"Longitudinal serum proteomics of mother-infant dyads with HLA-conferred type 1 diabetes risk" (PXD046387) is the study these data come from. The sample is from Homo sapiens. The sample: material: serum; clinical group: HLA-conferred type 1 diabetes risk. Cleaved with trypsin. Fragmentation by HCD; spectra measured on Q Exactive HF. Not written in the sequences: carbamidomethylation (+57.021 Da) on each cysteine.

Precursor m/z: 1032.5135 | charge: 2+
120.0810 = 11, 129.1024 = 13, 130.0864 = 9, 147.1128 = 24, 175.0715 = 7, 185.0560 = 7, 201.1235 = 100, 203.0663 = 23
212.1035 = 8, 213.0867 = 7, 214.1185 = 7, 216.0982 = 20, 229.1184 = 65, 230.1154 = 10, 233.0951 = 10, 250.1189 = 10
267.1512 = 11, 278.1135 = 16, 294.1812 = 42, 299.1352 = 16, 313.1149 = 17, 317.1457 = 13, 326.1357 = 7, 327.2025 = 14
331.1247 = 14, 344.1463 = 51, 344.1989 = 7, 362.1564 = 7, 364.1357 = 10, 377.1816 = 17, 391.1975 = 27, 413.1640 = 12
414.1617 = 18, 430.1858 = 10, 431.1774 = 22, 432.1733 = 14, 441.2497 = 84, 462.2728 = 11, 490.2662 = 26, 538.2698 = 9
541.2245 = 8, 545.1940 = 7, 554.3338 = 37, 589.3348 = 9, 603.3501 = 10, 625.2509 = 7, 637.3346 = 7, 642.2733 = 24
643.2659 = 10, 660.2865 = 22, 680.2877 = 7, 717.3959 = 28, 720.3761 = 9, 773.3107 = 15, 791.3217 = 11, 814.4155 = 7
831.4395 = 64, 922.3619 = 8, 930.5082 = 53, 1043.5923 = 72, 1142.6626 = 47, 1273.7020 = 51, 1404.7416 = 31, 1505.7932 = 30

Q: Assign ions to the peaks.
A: 120.0810 -> F immonium, 129.1024 -> y1-H2O+, 130.0864 -> y1-NH3+, 147.1128 -> y1+, 175.0715 -> internal DS-CO, 185.0560 -> internal DS-H2O, 201.1235 -> a2+, 203.0663 -> internal DS, 212.1035 -> internal QT-H2O, 214.1185 -> internal VN, 216.0982 -> internal SQ, 229.1184 -> b2+, 230.1154 -> internal QT, 233.0951 -> internal TM, 250.1189 -> internal NY-CO, 278.1135 -> internal NY, 294.1812 -> y2+, 299.1352 -> internal SQT-H2O, 313.1149 -> internal DSQ-H2O, 317.1457 -> internal SQT, 326.1357 -> b3-H2O+, 327.2025 -> internal LVN, 331.1247 -> internal DSQ, 344.1463 -> b3+, 344.1989 -> internal MVL, 362.1564 -> internal MMV, 364.1357 -> internal TMM, 377.1816 -> internal VNY, 391.1975 -> internal NYI, 413.1640 -> b4-H2O+, 431.1774 -> b4+, 432.1733 -> internal DSQT, 441.2497 -> y3+, 490.2662 -> internal LVNY, 538.2698 -> internal NYIF, 541.2245 -> b5-H2O+, 554.3338 -> y4+, 642.2733 -> b6-H2O+, 660.2865 -> b6+, 717.3959 -> y5+, 773.3107 -> b7-H2O+, 791.3217 -> b7+, 814.4155 -> y6-NH3+, 831.4395 -> y6+, 922.3619 -> b8+, 930.5082 -> y7+, 1043.5923 -> y8+, 1142.6626 -> y9+, 1273.7020 -> y10+, 1404.7416 -> y11+, 1505.7932 -> y12+

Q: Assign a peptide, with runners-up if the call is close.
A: DLDSQTMMVLVNYIFFK
Est. probability: 0.99

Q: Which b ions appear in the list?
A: b2, b3, b4, b6, b7 and b8.

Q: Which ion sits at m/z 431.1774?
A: At m/z 431.1774 the ion is b4+, which denotes the first 4 residues (DLDS), charge 1+.

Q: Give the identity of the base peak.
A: At m/z 201.1235: a2+, corresponding to the first 2 residues (DL), charge 1+, minus CO.